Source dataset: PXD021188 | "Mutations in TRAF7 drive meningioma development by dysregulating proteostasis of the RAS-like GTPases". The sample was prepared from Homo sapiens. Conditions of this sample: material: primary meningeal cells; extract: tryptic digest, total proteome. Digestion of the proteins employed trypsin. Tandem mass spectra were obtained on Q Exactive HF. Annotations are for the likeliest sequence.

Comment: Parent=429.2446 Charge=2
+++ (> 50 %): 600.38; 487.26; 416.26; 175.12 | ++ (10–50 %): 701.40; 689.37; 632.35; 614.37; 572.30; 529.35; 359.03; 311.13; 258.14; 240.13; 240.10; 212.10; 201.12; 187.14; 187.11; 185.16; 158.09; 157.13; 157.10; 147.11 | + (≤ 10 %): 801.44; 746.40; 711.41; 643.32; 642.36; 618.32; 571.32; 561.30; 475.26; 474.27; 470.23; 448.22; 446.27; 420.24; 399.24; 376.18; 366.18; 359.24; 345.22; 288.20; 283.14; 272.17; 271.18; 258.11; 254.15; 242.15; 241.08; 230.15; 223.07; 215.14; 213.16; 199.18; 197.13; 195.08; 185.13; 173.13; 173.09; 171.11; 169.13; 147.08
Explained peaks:
* 175.12 = y1 +R
* 288.20 = y2 +I
* 359.24 = y3 +A
* 416.26 = y4 +G
* 529.35 = y5 +I
* 600.38 = y6 +A
* 258.11 = b2 +EQ
* 158.09 = y1-17
* 271.18 = y2-17
* 399.24 = y4-17
* 711.41 = y7-17
* 240.10 = b2-18
* 241.08 = b2-17
* 311.13 = b3-18
* 420.24 = precursor-18^2+
* 157.13 = AI-28 internal
* 171.11 = IG internal
* 185.13 = AI internal
* 242.15 = AIG internal
Best candidate: EQAIGAIR, probability 0.99
Elemental formula: C36H64N12O12; Calculated monoisotopic mass: 856.4767 Da; Mass error: -2.4 ppm; Bonds covered: 6 of 7; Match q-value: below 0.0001; Order not shown by the fragments: E1-Q2